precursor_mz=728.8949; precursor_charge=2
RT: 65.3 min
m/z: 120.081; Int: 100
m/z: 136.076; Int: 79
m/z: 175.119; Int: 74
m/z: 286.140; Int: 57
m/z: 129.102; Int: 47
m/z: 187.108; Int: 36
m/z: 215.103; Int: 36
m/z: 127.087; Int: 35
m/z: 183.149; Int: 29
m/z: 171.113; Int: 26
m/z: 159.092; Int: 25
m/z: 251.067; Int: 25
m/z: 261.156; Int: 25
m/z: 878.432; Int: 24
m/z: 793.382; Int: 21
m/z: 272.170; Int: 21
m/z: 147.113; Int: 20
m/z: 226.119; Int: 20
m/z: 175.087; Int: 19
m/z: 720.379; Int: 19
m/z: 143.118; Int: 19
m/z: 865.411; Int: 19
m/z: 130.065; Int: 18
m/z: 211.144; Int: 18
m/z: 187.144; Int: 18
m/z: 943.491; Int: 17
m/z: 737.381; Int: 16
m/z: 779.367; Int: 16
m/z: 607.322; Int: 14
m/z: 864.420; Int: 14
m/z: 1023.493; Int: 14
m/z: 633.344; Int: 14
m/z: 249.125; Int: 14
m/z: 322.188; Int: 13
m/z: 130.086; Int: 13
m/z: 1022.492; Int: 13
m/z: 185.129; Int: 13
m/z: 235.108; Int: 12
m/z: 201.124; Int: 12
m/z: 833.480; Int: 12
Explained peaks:
- y1, 147.113
- y2, 261.156
- y6, 737.381
- b2, 215.103
- b3, 286.140
- b6, 607.322
- b8, 833.480
- y1-H2O, 129.102
- y1-NH3, 130.086
- a2, 187.108
- parent-NH3^2+, 720.379
- int(LAH), 322.188
- imm. Y, 136.076
Likeliest peptide: DVALAHILAYENK
Match probability: 99%
Mods: none; Molecular formula: C66H105N17O20; Error: +2.1 ppm; Intensity explained: 37%; Species: Salpingoeca rosetta; Order not shown by the fragments: D1-V2, L4-H6, A9-E11

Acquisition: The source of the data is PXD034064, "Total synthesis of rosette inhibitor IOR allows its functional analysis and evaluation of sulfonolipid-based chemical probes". The study examines the function and protein binding partners of the bacterial sulfonolipid IOR-1A, an inhibitor of rosette formation in the choanoflagellate Salpingoeca rosetta. Synthetic photoaffinity IOR probes were applied to live cells or lysates of S. rosetta and of the bacteria Algoriphagus machipongonensis and Echinicola pacifica. After UV crosslinking, probe-bound proteins were enriched and identified by chemical proteomics. Digest: trypsin.